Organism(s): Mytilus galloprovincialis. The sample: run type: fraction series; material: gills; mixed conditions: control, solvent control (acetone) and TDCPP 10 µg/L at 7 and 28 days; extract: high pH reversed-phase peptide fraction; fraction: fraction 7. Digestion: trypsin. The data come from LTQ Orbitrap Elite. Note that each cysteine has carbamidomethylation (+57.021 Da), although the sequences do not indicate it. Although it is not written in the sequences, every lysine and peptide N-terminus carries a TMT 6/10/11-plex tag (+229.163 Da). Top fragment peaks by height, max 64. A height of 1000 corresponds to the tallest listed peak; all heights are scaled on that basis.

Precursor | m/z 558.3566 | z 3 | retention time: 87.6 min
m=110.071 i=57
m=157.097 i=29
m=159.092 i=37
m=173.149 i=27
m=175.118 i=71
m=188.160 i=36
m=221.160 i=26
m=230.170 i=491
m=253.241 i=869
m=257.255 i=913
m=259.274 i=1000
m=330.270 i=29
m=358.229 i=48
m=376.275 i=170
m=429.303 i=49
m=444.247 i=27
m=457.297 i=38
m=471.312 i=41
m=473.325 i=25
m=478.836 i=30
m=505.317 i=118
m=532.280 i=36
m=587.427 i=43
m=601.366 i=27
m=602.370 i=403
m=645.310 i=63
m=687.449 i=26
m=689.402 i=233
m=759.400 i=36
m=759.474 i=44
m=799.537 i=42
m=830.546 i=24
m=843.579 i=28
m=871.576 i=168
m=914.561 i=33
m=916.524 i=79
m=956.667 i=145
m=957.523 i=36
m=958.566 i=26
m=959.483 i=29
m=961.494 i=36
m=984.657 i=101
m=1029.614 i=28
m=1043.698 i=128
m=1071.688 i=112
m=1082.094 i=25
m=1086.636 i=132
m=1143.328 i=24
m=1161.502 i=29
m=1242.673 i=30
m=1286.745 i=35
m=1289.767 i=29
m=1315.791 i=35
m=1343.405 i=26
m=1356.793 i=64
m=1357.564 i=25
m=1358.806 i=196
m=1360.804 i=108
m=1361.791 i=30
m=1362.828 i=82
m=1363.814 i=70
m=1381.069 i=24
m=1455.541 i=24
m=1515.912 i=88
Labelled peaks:
  376.275 y1
  505.317 y2
  602.370 y3
  689.402 y4
  916.524 y7
  1029.614 y8
  1086.636 y9
  587.427 b1
  871.576 b5
  984.657 b6
  1071.688 b7
  843.579 a5
  956.667 a6
  1043.698 a7
  230.170 cleaved tag
Assignment: KGLGGLSPEK
Posterior probability: 99%
Other candidates: nothing close
Monoisotopic mass: 1672.0492 Da; Explained intensity: 33%; Bonds covered: 8 of 9; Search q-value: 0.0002; From protein: Uncharacterized protein (MGAL_10B028656, A0A8B6HRB9); Position in protein: 615-624; Observed mass: 1672.048 Da; Stretches of unproven order: none